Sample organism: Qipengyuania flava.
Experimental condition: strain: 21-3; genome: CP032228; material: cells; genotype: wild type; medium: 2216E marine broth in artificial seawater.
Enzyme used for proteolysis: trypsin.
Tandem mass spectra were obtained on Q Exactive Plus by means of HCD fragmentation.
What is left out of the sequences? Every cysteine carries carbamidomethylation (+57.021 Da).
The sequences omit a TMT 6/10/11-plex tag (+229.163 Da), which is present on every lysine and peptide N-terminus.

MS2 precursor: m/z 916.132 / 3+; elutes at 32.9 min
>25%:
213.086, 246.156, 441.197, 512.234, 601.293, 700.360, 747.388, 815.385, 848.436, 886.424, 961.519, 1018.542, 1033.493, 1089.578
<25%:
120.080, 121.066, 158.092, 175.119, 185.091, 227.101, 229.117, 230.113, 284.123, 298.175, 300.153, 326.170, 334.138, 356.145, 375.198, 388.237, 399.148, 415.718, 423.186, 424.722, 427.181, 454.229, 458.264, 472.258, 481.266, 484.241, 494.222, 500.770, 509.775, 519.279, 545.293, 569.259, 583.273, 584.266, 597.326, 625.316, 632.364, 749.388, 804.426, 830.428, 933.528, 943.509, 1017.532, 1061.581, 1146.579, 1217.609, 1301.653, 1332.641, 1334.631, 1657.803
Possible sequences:
  SAMLDTIGAPDIDALFADVPEEAR (0.99)
Share of listed intensity explained: 87%; Bond coverage: 20 of 23; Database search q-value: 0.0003; Measured neutral mass: 2745.374 Da; Order not shown by the fragments: S1-A2, P10-D11, P20-E21
Matched peaks:
  120.08 F immonium
  158.09 y1-NH3
  175.12 y1
  185.09 PD-CO internal
  213.09 PD internal
  227.10 PE internal
  229.12 LD internal
  246.16 y2
  284.12 APD internal
  300.15 IDA internal
  326.17 PDI internal
  334.14 FAD internal
  356.15 PEE internal
  375.20 y3
  388.24 b2
  427.18 PEEA internal
  441.20 PDID internal
  512.23 PDIDA internal
  519.28 b3
  584.27 y5-NH3
  601.29 y5
  625.32 PDIDAL internal
  632.36 b4
  700.36 y6
  747.39 b5
  815.39 y7
  830.43 b6-H2O
  848.44 b6
  886.42 y8
  933.53 a7
  943.51 b7-H2O
  961.52 b7
  1018.54 b8
  1033.49 y9
  1061.58 a9
  1089.58 b9
  1146.58 y10
  1217.61 y11
  1301.65 b11
  1332.64 y12
  1657.80 y15